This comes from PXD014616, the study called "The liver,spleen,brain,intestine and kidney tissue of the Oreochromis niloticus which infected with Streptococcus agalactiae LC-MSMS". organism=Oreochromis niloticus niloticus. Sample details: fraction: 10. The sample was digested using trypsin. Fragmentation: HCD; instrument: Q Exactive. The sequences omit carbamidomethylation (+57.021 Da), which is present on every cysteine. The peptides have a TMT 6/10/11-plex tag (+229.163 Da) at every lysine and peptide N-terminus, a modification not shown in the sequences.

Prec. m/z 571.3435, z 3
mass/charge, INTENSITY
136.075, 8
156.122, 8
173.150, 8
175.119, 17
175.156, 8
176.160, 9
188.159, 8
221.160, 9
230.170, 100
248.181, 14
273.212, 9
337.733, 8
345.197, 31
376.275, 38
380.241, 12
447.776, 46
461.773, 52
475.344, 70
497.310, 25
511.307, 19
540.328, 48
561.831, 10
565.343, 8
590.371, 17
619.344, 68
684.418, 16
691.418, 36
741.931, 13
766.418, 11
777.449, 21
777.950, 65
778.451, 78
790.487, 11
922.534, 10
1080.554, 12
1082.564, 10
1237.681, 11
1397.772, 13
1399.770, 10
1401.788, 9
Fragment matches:
| m/z | ion |
|---|---|
| 230.17 | tag ion |
| 475.34 | y2 |
| 619.34 | b7++ |
| 461.77 | b4++ |
| 376.28 | y1 |
| 691.42 | y4 |
| 345.20 | b1 |
| 511.31 | b5++ |
| 590.37 | y3 |
| 684.42 | y8++ |
| 380.24 | b3++ |
| 790.49 | y5 |
| 1237.68 | b7 |
| 561.83 | b6++ |
| 922.53 | b4 |
| 136.08 | imm(Y) |
| 565.34 | parent-H2O+++ |
Match: DKGYVTDVK
Conf.: secure
Molecular formula: C69[13C]12H133N14[15N]3O22 | Share of listed intensity explained: 53% | Backbone bonds with an ion: 7 of 8 | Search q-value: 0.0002